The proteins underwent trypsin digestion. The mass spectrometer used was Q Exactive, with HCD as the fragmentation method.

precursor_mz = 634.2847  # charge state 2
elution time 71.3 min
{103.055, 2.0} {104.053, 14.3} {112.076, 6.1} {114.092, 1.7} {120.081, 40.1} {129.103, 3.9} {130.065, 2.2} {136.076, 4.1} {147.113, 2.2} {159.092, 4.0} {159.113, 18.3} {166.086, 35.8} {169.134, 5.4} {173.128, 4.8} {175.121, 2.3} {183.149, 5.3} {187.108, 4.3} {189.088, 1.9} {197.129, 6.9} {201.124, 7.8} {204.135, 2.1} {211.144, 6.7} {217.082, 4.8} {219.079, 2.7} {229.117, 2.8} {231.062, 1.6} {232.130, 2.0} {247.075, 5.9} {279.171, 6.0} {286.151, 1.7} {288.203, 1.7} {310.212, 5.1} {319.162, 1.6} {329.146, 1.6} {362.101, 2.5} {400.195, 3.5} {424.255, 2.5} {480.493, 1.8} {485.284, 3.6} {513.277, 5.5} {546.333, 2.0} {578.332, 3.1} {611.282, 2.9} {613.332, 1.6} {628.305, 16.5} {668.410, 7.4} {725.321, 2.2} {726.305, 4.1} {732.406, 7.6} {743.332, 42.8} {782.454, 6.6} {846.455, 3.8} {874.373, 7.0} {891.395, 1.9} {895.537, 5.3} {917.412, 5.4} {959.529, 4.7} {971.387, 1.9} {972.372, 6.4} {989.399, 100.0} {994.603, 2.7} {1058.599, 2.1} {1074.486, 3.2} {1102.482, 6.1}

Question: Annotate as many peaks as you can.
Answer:
imm M: 104.053
imm F: 120.081
y1: 166.086
int(LD-CO): 201.124
int(DM-CO): 219.079
int(LD): 229.117
int(DD): 231.062
int(DM): 247.075
y2: 279.171
b2: 286.151
int(DDM): 362.101
b3: 400.195
a4: 485.284
b4: 513.277
b5-NH3: 611.282
b5: 628.305
b6-H2O: 725.321
b6-NH3: 726.305
b6: 743.332
b7: 874.373
b8-H2O: 971.387
b8-NH3: 972.372
b8: 989.399
a9: 1074.486
b9: 1102.482

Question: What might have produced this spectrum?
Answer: RENLDDMDLF
How sure: very high, 99%
Not ruled out: none

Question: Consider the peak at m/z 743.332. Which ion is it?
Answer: The peak at m/z 743.332 is assigned to b6, which represents the first 6 residues (RENLDD), charge 1+.

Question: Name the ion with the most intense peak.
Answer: The signal at m/z 989.399 corresponds to b8, namely the first 8 residues (RENLDDMD), charge 1+.

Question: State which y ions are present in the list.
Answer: y1 and y2.